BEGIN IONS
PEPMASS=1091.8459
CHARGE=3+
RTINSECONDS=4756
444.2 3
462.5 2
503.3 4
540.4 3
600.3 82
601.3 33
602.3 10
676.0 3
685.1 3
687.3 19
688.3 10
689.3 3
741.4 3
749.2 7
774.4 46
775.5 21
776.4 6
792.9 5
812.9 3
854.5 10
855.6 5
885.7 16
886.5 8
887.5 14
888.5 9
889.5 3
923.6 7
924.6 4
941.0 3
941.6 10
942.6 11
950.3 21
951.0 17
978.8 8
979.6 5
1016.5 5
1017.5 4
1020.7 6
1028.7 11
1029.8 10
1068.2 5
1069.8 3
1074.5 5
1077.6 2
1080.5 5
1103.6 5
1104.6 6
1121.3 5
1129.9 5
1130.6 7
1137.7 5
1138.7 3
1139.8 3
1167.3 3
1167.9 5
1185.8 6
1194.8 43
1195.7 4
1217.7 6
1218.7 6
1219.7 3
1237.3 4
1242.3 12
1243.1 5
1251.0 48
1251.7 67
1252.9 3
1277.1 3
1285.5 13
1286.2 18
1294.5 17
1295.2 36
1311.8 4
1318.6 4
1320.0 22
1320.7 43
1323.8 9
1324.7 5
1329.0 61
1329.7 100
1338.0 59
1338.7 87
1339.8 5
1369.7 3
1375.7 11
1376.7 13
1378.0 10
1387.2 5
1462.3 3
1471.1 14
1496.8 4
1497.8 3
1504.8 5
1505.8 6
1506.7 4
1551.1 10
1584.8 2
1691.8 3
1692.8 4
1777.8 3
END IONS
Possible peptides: {"[+229.1629]-C[+57.0215]HTLLSPVTEESGEEGTNSEISSPPAC[+57.0215]R": "99%"}
Modifications: a TMT 6/10/11-plex tag on the N-terminus, carbamidomethylation on C1 and carbamidomethylation on C27; Intensity explained: 44%; Cleavages seen: 17 of 27; From protein: Nesprin-1 (SYNE1, Q8NF91); Protein positions: 5853-5880; Taxon: Homo sapiens; Neutral mass: 3272.516 Da
Matched peaks: 503.3 y4, 600.3 y5, 601.3 y5 iso1, 687.3 y6, 688.3 y6 iso1, 741.4 b4, 774.4 y7, 775.5 y7 iso1, 854.5 b5, 855.6 b5 iso1, 885.7 b14²⁺, 887.5 y8, 888.5 y8 iso1, 923.6 b6-H2O, 924.6 b6-H2O iso1, 941.6 b6, 950.3 b15²⁺, 978.8 b16²⁺, 1016.5 y9, 1103.6 y10, 1137.7 b8, 1138.7 b8 iso1, 1167.3 y22²⁺, 1217.7 y11, 1251.0 b21²⁺, 1294.5 b22²⁺, 1318.6 y12, 1323.8 y25²⁺, 1329.0 b23-H2O²⁺ or b23-NH3²⁺, 1338.0 b23²⁺, 1375.7 y13, 1496.8 b11, 1497.8 b11 iso1, 1504.8 y14, 1505.8 y14 iso1, 1777.8 y17

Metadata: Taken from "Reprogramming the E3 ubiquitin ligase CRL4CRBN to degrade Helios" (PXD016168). Sample origin: Homo sapiens. Sample details: run type: fraction series; strain: Jurkat; material: cells; health: T-cell acute lymphoblastic leukemia cell line; time: 4 hours; tmt channels: vehicle (DMSO) x3, ALV1 1 µM, ALV2 1 µM; fraction: 24. Enzyme: trypsin. Instrument = Orbitrap Fusion Lumos; fragmentation = CID. MS2 resolution: low (0.5 m/z tolerance).